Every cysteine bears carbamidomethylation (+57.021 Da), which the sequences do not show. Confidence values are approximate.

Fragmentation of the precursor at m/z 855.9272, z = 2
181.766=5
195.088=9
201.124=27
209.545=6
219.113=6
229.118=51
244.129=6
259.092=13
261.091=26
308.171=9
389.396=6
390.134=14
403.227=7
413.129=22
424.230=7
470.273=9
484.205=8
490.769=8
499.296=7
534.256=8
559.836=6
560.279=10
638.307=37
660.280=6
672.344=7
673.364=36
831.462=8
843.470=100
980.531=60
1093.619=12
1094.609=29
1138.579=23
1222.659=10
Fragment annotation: 195.088 is internal HG; 201.124 is a2; 229.118 is b2; 259.092 is internal EE; 261.091 is internal EM; 308.171 is internal LHG; 390.134 is internal EME; 490.769 is y8²⁺; 560.279 is y4; 673.364 is y5; 843.470 is y7; 980.531 is y8; 1093.619 is y9; 1222.659 is y10
Match: VEMEELHGILQQER (99%)
Formula: C72H119N21O25S
Theoretical neutral mass: 1709.8407 Da
Mass error: -0.5 ppm
Share of listed intensity explained: 65%
Bonds covered: 7 of 13
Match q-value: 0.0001
Protein's organism: Leishmania mexicana
Residues the ladder does not order: V1-E2, M3-E4, G8-I9, Q11-R14

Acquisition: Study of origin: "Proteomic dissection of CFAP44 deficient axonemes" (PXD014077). The sample analysed here came from Leishmania mexicana MHOM/GT/2001/U1103. Recorded for this sample: strain: MHOM/GT/2001/U1103 Cas9 T7; material: flagellar skeletons (axonemes) of promastigotes; genotype: parental (Cas9 T7); extract: detergent- and salt-insoluble flagellar skeleton fraction. Cleaved with trypsin. The spectra come from Q Exactive, and fragmentation was by HCD.